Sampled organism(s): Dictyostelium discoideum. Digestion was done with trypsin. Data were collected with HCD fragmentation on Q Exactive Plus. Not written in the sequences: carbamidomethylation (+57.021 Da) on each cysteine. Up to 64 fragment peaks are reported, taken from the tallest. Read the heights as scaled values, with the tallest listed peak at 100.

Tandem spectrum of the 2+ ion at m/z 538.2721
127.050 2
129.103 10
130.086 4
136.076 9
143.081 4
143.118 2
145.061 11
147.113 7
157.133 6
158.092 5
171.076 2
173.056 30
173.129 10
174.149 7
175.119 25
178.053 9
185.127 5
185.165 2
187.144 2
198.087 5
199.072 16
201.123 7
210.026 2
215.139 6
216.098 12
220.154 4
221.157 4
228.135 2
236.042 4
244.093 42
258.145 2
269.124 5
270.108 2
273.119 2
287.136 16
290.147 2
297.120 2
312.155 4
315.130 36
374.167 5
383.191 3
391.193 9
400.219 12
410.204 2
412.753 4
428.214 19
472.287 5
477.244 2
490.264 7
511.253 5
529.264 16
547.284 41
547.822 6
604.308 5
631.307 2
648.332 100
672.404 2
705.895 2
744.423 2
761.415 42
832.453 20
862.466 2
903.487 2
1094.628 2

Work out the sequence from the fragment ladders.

Precursor at m/z 538.2721 and 2+, hence neutral mass 1074.530 Da.

y ions, from the C-terminus, starting at water plus a proton (19.018):
y1 175.119: +156.101 = R
y2 290.147: +115.028 = D
y3 391.193: +101.046 = T
y4 490.264: +99.071 = V
y5 547.284: +57.020 = G
y6 648.332: +101.048 = T
y7 761.415: +113.083 = L/I
y8 832.453: +71.038 = A
y9 903.487: +71.034 = A
Delta (MH+ - last y): 172.05 = maybe D + G; order not shown

The b ions, taken from the N-terminus, build up from a proton (1.007):
b2 173.056: +172.049 = maybe D + G; order not shown
b3 244.093: +71.037 = A
b4 315.130: +71.037 = A
b5 428.214: +113.084 = L/I
b6 529.264: +101.050 = T

That gives [gap 172.049]AALTGVTDR; these steps do not settle the rest. L = Leu or Ile.

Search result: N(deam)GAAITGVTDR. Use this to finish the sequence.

Gap 172.049 -> N(deam)G (172.048)
Calculated mass 1074.531 Da; observed 1074.530 Da.

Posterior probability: 99%
Peak labels:
mz,ion
175.119,y1
290.147,y2
391.193,y3
490.264,y4
547.284,y5
648.332,y6
761.415,y7
832.453,y8
903.487,y9
173.056,b2
244.093,b3
315.130,b4
428.214,b5
529.264,b6
158.092,y1-NH3
273.119,y2-NH3
374.167,y3-NH3
631.307,y6-NH3
297.120,b4-H2O
410.204,b5-H2O
511.253,b6-H2O
145.061,a2
216.098,a3
287.136,a4
400.219,a5
143.081,int AA
157.133,int AI-CO
173.129,int VT-CO
185.127,int AI
187.144,int IT-CO
201.123,int VT
215.139,int IT
258.145,int TGV